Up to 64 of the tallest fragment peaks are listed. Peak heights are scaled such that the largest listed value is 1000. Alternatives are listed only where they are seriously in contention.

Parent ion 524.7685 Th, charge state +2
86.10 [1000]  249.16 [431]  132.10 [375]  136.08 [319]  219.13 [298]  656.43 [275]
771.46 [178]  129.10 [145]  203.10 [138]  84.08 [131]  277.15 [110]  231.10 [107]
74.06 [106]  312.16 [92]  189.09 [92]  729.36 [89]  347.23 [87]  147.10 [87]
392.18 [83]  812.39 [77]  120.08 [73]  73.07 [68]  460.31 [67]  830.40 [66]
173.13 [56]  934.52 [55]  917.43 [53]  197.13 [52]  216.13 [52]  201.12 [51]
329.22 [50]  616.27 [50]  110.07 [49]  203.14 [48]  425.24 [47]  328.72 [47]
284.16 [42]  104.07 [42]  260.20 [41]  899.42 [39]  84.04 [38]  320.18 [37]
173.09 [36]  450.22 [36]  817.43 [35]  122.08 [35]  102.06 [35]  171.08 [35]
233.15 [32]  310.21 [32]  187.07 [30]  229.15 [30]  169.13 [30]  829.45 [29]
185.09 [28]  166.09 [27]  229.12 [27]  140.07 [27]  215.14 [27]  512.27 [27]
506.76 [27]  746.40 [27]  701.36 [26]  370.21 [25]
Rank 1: KDWEGLTSL
Match confidence: 0.99
Also possible: -
PTMs: none; Elemental formula: C47H73N11O16; Calculated mass: 1047.5237 Da; Cleavages seen: 4 of 8; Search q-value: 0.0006; Stretches of unproven order: K1-G5
Peak annotations: imm L/I 86.10, y1 132.10, y2 219.13, imm K-NH3 84.08, imm T 74.06, b6 729.36, b7-H2O 812.39, b7 830.40, b8 917.43, a2 216.13, y2-H2O 201.12, b5 616.27, b8-H2O 899.42, imm E-H2O 84.04, y3 320.18, b8-H2O 2+ 450.22, imm E 102.06, a6 701.36

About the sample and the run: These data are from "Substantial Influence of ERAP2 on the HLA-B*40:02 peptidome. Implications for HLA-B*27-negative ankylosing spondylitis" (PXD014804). Derived from Homo sapiens. Sample conditions: strain: HMy2.C1R transfected with HLA-B*40:02; material: B lymphoblastoid cells; extract: HLA class I-bound peptides (W6/32 immunoaffinity, acid elution). Peptides analyzed as is, no protease digest. MS/MS on Q Exactive, fragmentation by HCD.